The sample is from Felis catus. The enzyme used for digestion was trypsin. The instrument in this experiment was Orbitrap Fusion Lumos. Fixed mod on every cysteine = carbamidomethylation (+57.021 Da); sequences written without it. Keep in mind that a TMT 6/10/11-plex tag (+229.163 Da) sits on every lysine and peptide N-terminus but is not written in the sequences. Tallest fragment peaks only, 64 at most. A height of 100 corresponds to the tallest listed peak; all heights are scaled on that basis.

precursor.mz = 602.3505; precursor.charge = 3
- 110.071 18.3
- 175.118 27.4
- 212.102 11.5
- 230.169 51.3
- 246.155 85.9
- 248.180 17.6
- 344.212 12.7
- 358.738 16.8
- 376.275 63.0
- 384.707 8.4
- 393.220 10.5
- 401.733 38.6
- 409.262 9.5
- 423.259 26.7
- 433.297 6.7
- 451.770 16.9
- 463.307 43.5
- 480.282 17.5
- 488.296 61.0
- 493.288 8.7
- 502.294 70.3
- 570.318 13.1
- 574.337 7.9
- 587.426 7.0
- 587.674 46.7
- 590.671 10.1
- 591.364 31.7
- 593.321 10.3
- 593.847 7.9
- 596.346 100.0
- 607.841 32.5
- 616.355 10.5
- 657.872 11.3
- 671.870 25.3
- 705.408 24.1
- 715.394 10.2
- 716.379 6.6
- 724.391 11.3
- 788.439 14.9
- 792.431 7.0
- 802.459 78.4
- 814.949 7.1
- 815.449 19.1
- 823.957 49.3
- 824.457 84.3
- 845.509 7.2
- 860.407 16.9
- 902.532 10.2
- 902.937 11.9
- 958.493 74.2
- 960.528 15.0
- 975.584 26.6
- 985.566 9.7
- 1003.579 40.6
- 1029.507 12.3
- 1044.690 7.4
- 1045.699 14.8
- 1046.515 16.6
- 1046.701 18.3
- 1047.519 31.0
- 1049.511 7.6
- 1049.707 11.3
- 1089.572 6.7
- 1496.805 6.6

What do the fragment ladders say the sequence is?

Precursor (3+) at m/z 602.3505: neutral mass 1804.030 Da.

y series, C-terminal end first, starting from the mass of water plus a proton (19.018):
y1 376.275: +357.257 = K(+229.16)
y2 463.307: +87.032 = S
y3 591.364: +128.057 = Q
y4 705.408: +114.044 = N
y5 802.459: +97.051 = P
y7 960.528: +158.069 = a gap consistent with A + S, or G + T
y8 1089.572: +129.044 = E
Gap from the last y ion to MH+: 715.46 = a gap consistent with E + K(+229.16), after taking off the terminal +229.16

We read the b series from the N-terminus, starting from a proton (1.007):
b1 587.426: +586.419 = K(+229.16) with the terminal +229.16
b3 845.509: +258.083 = tentatively E + E
b4 902.532: +57.023 = G
b5 1003.579: +101.047 = T

Across the two ladders, b 587.426 to the complement of y 1089.572: 129.05 = E

KEEGTPNQSK, calculated mass 1804.030 Da, is the peptide that was matched.

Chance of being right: 99%
Matched peaks: 596.346 prec-H2O+++, 802.459 y5, 502.294 b5++, 376.275 y1, 230.169 cleaved tag, 463.307 y2, 1003.579 b5, 401.733 y5++, 607.841 b7++, 591.364 y3, 423.259 b3++, 975.584 a5, 671.870 b8++, 705.408 y4, 451.770 b4++, 358.738 b2++, 960.528 y7, 212.102 int(PN), 393.220 y5-NH3++, 902.532 b4, 985.566 b5-H2O, 493.288 b5-H2O++, 574.337 y3-NH3, 845.509 b3, 587.426 b1, 1089.572 y8